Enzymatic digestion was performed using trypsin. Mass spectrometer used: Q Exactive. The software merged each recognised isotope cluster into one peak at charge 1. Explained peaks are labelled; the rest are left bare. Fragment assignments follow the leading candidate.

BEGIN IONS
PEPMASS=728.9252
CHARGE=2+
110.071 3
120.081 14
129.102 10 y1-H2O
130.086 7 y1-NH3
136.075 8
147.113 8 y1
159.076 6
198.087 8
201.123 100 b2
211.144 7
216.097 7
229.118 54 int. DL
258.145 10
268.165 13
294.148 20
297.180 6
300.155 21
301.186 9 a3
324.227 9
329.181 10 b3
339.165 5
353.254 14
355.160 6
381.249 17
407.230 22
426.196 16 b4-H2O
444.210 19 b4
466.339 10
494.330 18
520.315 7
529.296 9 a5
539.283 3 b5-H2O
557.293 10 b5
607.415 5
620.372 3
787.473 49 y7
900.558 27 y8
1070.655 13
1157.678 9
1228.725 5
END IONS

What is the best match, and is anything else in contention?
* TVQDLLAKLQEAK (confidence 0.99)

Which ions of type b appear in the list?
b2, b3, b4 and b5.

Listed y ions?
y1, y7 and y8.

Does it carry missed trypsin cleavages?
Yes, 1: after K8.